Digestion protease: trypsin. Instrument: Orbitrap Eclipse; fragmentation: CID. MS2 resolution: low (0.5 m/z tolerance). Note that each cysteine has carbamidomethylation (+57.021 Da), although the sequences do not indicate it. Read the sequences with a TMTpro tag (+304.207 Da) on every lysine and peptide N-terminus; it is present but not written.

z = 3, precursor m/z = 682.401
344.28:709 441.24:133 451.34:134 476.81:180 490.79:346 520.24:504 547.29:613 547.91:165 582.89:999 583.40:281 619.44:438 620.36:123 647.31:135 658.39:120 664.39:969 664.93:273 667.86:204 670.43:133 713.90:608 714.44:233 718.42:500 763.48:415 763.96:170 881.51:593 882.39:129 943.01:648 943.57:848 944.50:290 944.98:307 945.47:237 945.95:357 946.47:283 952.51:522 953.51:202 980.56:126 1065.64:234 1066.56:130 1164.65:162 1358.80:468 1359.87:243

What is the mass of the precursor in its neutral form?
2044.181 Da [(m/z − 1.00728) × 3].

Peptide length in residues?
Length: 15 residues.

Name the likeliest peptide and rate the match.
#1 RPEPPVIAYVVPTFR, 99%

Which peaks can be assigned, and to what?
582.89: y10++ or b8++, 664.39: b9++, 344.28: b3++, 547.29: b7++, 713.90: b10++, 881.51: y7 or b5, 952.51: y8, 520.24: y4, 718.42: y6, 1358.80: y12, 619.44: y5, 763.48: b11++, 490.79: b6++, 1359.87: y12 M+1, 1065.64: y9, 953.51: y8 M+1, 476.81: y8++, 1164.65: y10 or b8, 441.24: y7++ or b5++, 670.43: b3-NH3, 1066.56: y9 M+1, 980.56: b6, 620.36: y5 M+1

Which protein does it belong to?
Uncharacterized protein (KY5_0716, A0A291Q2N8), residues 1044 to 1058.

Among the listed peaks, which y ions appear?
y4, y5, y6, y8, y9 and y12.

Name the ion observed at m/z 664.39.
m/z 664.39 = b9++; the first 9 residues (RPEPPVIAY), charge 2+.

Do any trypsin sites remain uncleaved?
None were missed.